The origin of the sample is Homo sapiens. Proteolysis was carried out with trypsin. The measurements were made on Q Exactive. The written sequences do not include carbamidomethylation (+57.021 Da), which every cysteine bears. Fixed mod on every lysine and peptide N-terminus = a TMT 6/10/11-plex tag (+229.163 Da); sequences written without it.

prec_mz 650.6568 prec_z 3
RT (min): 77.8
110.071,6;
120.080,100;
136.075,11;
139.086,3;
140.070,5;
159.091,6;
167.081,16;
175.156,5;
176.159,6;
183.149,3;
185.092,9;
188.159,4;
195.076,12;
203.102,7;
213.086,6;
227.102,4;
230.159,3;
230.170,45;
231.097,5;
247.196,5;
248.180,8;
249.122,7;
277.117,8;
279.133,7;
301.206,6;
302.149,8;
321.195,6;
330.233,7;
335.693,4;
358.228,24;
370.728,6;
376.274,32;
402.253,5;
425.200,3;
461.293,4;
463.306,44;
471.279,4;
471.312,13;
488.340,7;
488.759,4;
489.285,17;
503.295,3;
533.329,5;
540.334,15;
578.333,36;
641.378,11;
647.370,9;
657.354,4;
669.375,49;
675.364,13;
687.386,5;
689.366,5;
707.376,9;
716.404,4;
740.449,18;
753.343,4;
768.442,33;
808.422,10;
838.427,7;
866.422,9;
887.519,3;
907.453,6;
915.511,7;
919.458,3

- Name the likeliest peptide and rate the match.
  QLS[+79.9663]EVFETEDSK
Assignment confidence: secure
Alternative assignments: none

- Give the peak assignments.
  - 120.080: imm F
- 203.102: internal ET-CO
- 213.086: internal ET-H2O
- 230.170: intact tag
- 231.097: internal ET
- 249.122: internal FE-CO
- 277.117: internal FE
- 330.233: a1
- 358.228: b1
- 376.274: y1
- 463.306: y2
- 471.312: b2
- 540.334: b3-H3PO4
- 578.333: y3
- 669.375: b4-H3PO4
- 689.366: y4-H2O
- 707.376: y4
- 768.442: b5-H3PO4
- 808.422: y5
- 838.427: a5
- 866.422: b5
- 915.511: b6-H3PO4
- 919.458: y6-H2O